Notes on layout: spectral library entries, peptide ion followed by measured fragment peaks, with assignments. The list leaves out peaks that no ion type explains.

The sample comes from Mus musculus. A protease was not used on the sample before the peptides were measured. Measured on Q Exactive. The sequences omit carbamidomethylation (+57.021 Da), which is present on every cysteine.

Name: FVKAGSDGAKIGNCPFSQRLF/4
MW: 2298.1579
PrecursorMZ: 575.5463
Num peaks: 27
101.0693 4 imm(Q)
120.0807 51 imm(F)
133.0430 20 imm(C(cam))
166.0858 9 y1
219.1489 23 a2
247.1443 8 b2
372.1990 4 int. SQR
435.2699 5 y3
446.2738 4 b4
546.3027 4 y4-NH3
563.3293 18 y4
616.3186 5 int. PFSQR
633.3391 5 y5-NH3
650.3608 100 y5
705.3547 10 b7
797.4288 37 y6
833.4147 10 b9
876.4733 9 y7-H2O
877.4607 4 y7-NH3
894.4804 65 y7
1228.6324 8 b13-NH3
1245.6562 31 b13
1377.7002 15 a14
1388.6587 14 b14-NH3
1405.6875 60 b14
2021.0156 7 b19
2152.1021 5 y20
Match confidence: firm, 99%

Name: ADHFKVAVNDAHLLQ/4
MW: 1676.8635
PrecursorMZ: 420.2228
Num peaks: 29
101.0694 5 imm(Q)
110.0712 78 imm(H)
120.0806 45 imm(F)
130.0492 49 y1-NH3
143.1173 4 int. VA-CO
147.0755 10 y1
171.1117 3 int. VA
209.1021 3 int. AH
251.1496 2 int. HL
306.1176 3 b3-H2O
322.1849 2 int. AHL
324.1284 11 b3
438.1707 3 int. NDAH
471.1977 4 b4
491.7535 3 b9²⁺
540.2687 2 b10-H2O²⁺
575.7836 2 b11-H2O²⁺
679.3432 2 y6-NH3
698.3623 4 b6
741.3976 2 a7
769.3916 8 b7
1097.5286 10 b10
1140.5732 6 a11
1151.5499 8 b11-NH3
1168.5635 38 b11
1277.6340 38 a12
1288.6099 13 b12-NH3
1305.6252 100 b12
1418.7065 11 b13
Match confidence: firm, 99%